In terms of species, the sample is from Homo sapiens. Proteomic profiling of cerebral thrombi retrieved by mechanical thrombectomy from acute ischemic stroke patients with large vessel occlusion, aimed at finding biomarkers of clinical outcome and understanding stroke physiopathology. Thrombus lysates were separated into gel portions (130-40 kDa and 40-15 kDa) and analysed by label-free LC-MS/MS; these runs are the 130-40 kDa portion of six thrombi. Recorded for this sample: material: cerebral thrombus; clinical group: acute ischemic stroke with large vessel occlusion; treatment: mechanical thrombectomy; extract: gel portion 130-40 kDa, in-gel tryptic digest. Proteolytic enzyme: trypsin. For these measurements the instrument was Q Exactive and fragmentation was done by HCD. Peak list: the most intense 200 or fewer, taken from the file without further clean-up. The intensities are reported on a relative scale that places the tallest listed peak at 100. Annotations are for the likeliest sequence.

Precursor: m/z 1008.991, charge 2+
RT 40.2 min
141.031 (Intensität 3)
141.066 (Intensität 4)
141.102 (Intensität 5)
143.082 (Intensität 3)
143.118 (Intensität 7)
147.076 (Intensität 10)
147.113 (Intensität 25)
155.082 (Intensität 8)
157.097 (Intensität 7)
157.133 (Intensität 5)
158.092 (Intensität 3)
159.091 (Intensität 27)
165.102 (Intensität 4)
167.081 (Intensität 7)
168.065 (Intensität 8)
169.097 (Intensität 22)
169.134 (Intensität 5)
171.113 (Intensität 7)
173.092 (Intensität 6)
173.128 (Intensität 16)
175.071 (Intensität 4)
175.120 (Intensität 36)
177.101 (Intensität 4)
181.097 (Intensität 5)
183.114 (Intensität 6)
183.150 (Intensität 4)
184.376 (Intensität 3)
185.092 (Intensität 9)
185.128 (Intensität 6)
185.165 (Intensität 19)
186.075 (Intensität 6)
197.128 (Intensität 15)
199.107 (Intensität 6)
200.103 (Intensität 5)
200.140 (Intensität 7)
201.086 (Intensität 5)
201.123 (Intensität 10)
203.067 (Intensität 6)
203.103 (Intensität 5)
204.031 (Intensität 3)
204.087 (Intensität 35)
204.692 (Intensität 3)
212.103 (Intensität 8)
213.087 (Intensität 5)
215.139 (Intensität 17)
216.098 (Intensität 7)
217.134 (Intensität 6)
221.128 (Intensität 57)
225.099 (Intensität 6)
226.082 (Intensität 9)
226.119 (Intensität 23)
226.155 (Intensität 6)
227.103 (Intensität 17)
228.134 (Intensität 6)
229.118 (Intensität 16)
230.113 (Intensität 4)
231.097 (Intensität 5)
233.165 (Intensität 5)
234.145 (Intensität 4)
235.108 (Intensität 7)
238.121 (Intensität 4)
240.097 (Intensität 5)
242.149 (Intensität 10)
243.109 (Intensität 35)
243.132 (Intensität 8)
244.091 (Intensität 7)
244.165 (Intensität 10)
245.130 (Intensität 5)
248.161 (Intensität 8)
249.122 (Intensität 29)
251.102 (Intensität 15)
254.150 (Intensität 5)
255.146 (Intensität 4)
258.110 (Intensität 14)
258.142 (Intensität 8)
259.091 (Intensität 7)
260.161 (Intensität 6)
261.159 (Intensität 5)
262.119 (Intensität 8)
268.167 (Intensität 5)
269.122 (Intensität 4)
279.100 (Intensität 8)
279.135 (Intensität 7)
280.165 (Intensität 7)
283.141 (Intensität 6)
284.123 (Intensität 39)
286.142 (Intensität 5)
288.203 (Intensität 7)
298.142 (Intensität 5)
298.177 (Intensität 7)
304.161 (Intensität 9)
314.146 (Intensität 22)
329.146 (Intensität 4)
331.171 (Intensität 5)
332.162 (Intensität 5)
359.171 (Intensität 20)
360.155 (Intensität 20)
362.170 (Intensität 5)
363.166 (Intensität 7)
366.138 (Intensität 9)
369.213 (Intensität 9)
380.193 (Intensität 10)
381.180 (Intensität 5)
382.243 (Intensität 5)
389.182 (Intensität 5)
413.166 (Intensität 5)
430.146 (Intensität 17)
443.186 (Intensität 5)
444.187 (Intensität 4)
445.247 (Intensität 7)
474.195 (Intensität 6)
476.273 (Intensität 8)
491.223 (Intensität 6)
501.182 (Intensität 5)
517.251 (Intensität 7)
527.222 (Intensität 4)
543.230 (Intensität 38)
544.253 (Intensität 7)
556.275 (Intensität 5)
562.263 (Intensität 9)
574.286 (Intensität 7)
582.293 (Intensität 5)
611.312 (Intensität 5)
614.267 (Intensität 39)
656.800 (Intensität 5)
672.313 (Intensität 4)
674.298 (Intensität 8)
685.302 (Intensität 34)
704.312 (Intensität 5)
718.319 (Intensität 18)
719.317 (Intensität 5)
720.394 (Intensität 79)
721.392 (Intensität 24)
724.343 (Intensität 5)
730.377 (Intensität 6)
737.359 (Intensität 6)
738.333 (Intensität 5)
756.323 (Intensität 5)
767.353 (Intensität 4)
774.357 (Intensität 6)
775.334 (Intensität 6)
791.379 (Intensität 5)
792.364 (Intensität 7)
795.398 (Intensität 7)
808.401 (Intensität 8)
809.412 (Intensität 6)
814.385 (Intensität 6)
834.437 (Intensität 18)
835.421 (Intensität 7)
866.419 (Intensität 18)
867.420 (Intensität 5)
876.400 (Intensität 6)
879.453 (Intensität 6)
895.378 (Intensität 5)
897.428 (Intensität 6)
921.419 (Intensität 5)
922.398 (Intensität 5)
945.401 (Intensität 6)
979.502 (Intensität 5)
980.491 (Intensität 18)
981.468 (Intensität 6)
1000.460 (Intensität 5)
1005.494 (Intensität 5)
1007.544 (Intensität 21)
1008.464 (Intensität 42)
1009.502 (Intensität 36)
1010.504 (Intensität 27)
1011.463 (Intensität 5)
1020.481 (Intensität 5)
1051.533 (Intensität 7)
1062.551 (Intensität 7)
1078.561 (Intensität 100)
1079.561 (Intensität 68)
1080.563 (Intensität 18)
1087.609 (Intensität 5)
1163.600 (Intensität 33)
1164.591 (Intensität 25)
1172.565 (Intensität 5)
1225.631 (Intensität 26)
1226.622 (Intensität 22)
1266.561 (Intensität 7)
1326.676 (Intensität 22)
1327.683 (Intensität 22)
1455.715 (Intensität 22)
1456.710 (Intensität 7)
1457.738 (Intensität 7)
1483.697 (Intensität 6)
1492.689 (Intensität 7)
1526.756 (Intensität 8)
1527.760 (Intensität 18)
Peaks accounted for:
147.11: y1 +K
248.16: y2 +T
476.27: y4 +DL
720.39: y6 +PF
834.44: y7 +N
1078.56: y9 +PF
1225.63: y10 +F
1326.68: y11 +T
1455.72: y12 +E
1526.76: y13 +A
249.12: b2 +TF
363.17: b3 +N
491.22: b4 +Q
562.26: b5 +A
474.20: b4-NH3
544.25: b5-H2O
775.33: b7-NH3
921.42: b8-H2O
922.40: b8-NH3
221.13: a2
314.15: int(NQA)
329.15: int(QAE)
359.17: int(PFN)
360.16: int(PFD)
443.19: int(NQAE)
574.29: int(PFDLT)
718.32: int(PFNPFD)
719.32: int(PFNPFD) 13C
721.39: y6 13C
1079.56: y9 13C
1080.56: y9 13C2
1327.68: y11 13C
1456.71: y12 13C
Candidates:
- TFNQAETFPFNPFDLTK: near certain
Monoisotopic mass: 2015.9629 Da; Explained intensity: 32%; Bonds covered: 12 of 16; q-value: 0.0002; From protein: Catalase (CAT, P04040); Residues: 285-301; Neutral mass: 2015.967 Da; Cleavage: one end was not made by the enzyme; Residues whose order the peaks leave open: T1-F2, P9-F10, P12-F13, D14-L15